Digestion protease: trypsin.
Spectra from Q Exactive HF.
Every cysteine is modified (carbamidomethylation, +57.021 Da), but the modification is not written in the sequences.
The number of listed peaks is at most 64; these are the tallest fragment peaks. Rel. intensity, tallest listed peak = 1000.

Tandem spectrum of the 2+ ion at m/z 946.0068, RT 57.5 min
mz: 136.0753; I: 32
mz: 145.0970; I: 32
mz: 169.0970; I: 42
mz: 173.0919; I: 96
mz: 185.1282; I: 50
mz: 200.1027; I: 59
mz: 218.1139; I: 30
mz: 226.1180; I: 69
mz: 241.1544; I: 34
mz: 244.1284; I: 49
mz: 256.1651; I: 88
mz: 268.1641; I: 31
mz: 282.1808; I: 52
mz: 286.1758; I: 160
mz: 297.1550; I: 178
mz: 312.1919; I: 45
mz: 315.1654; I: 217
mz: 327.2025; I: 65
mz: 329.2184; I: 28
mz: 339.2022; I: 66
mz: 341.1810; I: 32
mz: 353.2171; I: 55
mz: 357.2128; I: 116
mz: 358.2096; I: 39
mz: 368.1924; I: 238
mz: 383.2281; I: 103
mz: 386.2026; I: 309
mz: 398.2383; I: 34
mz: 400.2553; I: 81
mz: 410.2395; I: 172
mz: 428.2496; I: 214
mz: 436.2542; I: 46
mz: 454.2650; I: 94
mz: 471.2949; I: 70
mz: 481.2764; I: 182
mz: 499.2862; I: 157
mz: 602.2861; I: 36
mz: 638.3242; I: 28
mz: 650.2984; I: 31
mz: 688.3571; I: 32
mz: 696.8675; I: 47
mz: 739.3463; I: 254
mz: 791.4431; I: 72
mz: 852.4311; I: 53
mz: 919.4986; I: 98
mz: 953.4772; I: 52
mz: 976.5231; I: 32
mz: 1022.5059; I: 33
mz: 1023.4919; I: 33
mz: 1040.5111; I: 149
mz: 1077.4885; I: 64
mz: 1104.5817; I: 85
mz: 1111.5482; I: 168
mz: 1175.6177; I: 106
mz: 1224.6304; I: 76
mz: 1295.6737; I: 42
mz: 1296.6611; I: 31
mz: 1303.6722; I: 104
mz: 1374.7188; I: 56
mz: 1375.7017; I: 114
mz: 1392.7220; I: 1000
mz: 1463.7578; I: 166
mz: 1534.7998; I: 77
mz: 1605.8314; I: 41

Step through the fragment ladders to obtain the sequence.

Neutral mass 1889.999 Da (precursor m/z 946.0068, 2+).

Starting from water plus a proton (19.018), the y series reads from the C-terminus:
y2 218.1139: +199.0961 = a gap that could be A + Q
y ion 602.2861: +384.1722 = a gap, left open
y ion 739.3463: +137.0602 = H
y ion 852.4311: +113.0848 = L/I
y ion 953.4772: +101.0461 = T
y ion 1040.5111: +87.0339 = S
y ion 1111.5482: +71.0371 = A
y ion 1224.6304: +113.0822 = L/I
y ion 1295.6737: +71.0433 = A
y ion 1392.7220: +97.0483 = P
y ion 1463.7578: +71.0358 = A
y ion 1534.7998: +71.0420 = A
y ion 1605.8314: +71.0316 = A
Between the last y ion and the whole peptide (MH+): 285.17 = a gap, left open

The b ladder begins at 1.007 (a proton) and is read from the N-terminus:
b2 173.0919: +172.0846 = a gap that could be A + T
b3 286.1758: +113.0839 = L/I
b4 357.2128: +71.0370 = A
b5 428.2496: +71.0368 = A
b6 499.2862: +71.0366 = A

Result: <gap 172.0846>LAAAPALASTLH<gap 384.1722><gap 199.0961>, incomplete where a mass is shown. Leu and Ile weigh the same, so both are written L.

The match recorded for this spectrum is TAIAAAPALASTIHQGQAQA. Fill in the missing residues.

TA weighs 172.085, for the gap of 172.0846.
QGQA weighs 384.176, for the gap of 384.1722.
QA weighs 199.096, for the gap of 199.0961.
Calculated mass 1889.996 Da; observed 1889.999 Da.

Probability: 0.99
Peaks accounted for: 145.0970 [a2]; 169.0970 [int. AP]; 173.0919 [b2]; 185.1282 [int. AI]; 200.1027 [y2-H2O]; 218.1139 [y2]; 256.1651 [int. AIA]; 268.1641 [b3-H2O]; 282.1808 [int. PAL]; 286.1758 [b3]; 327.2025 [int. AIAA]; 329.2184 [a4]; 339.2022 [b4-H2O]; 353.2171 [int. APAL]; 357.2128 [b4]; 400.2553 [a5]; 410.2395 [b5-H2O]; 428.2496 [b5]; 471.2949 [a6]; 481.2764 [b6-H2O]; 499.2862 [b6]; 602.2861 [y6]; 688.3571 [y14-NH3++]; 696.8675 [y14++]; 739.3463 [y7]; 852.4311 [y8]; 953.4772 [y9]; 1022.5059 [y10-H2O]; 1023.4919 [y10-NH3]; 1040.5111 [y10]; 1111.5482 [y11]; 1224.6304 [y12]; 1295.6737 [y13]; 1374.7188 [y14-H2O]; 1375.7017 [y14-NH3]; 1392.7220 [y14]; 1463.7578 [y15]; 1534.7998 [y16]; 1605.8314 [y17]